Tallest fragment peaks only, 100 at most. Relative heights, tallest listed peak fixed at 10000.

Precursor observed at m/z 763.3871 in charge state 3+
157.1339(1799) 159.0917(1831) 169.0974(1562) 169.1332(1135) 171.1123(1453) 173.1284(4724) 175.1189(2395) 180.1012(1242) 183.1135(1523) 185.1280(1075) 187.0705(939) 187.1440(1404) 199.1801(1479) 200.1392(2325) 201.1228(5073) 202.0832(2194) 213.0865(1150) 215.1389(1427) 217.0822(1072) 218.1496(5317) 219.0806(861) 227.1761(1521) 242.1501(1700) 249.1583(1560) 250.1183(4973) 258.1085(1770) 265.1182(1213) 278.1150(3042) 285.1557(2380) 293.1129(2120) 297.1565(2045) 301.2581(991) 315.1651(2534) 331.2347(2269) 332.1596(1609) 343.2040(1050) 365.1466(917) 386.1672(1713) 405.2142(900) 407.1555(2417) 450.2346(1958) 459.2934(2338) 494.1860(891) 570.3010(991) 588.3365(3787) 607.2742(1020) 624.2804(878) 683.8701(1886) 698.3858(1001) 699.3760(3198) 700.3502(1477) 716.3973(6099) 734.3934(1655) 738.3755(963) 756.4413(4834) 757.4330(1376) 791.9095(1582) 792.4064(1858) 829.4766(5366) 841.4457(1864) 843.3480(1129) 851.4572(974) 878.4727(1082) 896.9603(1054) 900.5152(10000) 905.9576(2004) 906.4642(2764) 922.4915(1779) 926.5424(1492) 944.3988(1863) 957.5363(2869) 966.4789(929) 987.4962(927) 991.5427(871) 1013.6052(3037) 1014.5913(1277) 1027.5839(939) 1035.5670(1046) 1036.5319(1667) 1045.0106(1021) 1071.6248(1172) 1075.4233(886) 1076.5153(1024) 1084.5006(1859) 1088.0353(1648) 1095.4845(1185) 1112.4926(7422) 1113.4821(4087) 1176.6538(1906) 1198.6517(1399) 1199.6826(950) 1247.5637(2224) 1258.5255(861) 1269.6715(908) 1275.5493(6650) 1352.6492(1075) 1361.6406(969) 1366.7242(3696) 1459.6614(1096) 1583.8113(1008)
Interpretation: no peptide assigned

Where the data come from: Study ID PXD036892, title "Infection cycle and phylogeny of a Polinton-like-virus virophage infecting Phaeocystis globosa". Conditions of this sample: method: Q Exactive HF. Peptides were generated by digestion with trypsin. Acquired with HCD fragmentation.